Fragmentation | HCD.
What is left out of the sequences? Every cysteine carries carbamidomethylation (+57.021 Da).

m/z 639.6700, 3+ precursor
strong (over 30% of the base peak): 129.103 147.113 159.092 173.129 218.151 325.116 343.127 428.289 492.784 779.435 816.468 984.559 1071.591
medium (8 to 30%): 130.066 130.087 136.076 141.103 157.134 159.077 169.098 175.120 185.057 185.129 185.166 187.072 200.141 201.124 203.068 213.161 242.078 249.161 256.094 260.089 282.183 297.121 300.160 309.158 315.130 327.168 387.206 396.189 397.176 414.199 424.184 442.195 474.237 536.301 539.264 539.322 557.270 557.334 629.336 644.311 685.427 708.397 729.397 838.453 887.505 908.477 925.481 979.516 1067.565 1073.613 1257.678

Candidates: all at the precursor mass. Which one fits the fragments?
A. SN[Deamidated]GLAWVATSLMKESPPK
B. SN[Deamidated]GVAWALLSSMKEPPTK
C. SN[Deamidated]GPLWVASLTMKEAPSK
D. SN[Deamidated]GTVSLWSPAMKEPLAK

D (SN[Deamidated]GTVSLWSPAMKEPLAK).

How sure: 0.90
Assignments: 147.113 is y1; 218.151 is y2; 428.289 is y4; 557.334 is y5; 685.427 is y6; 816.468 is y7; 887.505 is y8; 984.559 is y9; 492.784 is y9^2; 1071.591 is y10; 536.301 is y10^2; 1257.678 is y11; 629.336 is y11^2; 729.397 is y13^2; 203.068 is b2; 260.089 is b3; 129.103 is y1-18; 130.087 is y1-17; 200.141 is y2-18; 201.124 is y2-17; 539.322 is y5-18; 185.057 is b2-18; 242.078 is b3-18; 343.127 is b4-18; 442.195 is b5-18; 141.103 is PA-28 internal; 157.134 is LA-28 internal; 159.077 is GT internal; 169.098 is PA internal; 185.129 is LA internal; 282.183 is PLA internal; 387.206 is SLW internal; 474.237 is SLWS internal; 159.092 is immonium W